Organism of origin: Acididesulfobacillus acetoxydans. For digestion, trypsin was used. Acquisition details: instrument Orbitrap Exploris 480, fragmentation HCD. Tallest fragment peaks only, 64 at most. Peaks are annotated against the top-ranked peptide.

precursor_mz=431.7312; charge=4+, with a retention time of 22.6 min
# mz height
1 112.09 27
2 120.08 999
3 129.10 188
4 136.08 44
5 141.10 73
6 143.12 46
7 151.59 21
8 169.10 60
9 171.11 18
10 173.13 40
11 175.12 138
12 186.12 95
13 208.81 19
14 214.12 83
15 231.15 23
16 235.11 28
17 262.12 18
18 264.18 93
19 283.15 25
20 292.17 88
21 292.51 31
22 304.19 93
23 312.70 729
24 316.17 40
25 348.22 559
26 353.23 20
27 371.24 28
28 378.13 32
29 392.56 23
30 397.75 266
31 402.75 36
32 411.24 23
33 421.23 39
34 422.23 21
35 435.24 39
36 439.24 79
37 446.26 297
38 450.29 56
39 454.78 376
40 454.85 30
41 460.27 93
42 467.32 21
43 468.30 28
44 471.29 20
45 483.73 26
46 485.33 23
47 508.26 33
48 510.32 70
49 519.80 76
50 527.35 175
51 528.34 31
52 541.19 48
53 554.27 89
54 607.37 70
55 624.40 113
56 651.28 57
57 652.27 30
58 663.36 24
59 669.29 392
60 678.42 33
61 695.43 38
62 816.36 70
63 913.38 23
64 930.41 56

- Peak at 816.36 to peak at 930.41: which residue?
  Delta = 114.05; match: asparagine (N) (residue mass 114.04).

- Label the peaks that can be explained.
  175.12 [y1 +R] | 527.35 [y4 +PVR] | 264.18 [y4²⁺] | 624.40 [y5 +P] | 312.70 [y5²⁺] | 208.81 [y5³⁺] | 695.43 [y6 +A] | 348.22 [y6²⁺] | 397.75 [y7²⁺ +V] | 454.78 [y8²⁺ +N] | 292.17 [b2 +KY] | 439.24 [b3 +F] | 554.27 [b4 +D] | 669.29 [b5 +D] | 816.36 [b6 +F] | 930.41 [b7 +N] | 510.32 [y4-NH3] | 607.37 [y5-NH3] | 304.19 [y5-NH3²⁺] | 678.42 [y6-NH3] | 446.26 [y8-NH3²⁺] | 519.80 [y9-NH3²⁺] | 421.23 [b3-H2O] | 651.28 [b5-H2O] | 652.27 [b5-NH3] | 913.38 [b7-NH3] | 411.24 [a3] | 141.10 [AP-CO internal] | 143.12 [VA-CO internal] | 169.10 [AP internal] | 171.11 [VA internal] | 186.12 [NV-CO internal] | 214.12 [NV internal] | 262.12 [FN internal] | 353.23 [PVR internal] | 378.13 [FDD internal] | 450.29 [PPVR internal] | 541.19 [YFDD internal] | 112.09 [imm R-NH3] | 120.08 [imm F] | 136.08 [imm Y]

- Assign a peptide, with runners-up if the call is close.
  KYFDDFNVAPPVRR
Reliability: 99%

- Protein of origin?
  DsrC-like domain (DEACI_0677, A0A8S0W1W2), residues 54 to 67.

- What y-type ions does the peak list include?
  y1, y4, y5, y6, y7 and y8.

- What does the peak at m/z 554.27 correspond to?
  The ion observed at m/z 554.27 is b4. It represents the first 4 residues (KYFD), charge 1+.

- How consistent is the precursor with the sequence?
  The theoretical value, m/z 431.7283, yields a relative error of +6.7 ppm.